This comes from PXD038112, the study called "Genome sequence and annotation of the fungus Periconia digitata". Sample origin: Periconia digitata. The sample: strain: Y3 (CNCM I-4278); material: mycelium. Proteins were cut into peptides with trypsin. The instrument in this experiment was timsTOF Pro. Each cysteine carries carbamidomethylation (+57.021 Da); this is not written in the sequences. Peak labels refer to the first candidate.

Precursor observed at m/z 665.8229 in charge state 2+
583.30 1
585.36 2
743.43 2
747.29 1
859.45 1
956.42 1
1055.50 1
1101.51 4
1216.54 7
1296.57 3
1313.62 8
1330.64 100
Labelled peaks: y5 at 585.36, y7 at 743.43, b10 at 1055.50, b9 at 956.42
Assignment: NDDKDGTPIVEK
Confidence in the match: fairly high, 90%
Runners-up: none
Modified residues: none
Calculated monoisotopic mass: 1329.6412 Da
Precursor error: -7.5 ppm
Backbone bonds with an ion: 4 of 11
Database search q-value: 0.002
Protein's organism: Periconia digitata
Measured neutral mass: 1329.631 Da
Stretches of unproven order: N1-D5, G6-T7, P8-I9, E11-K12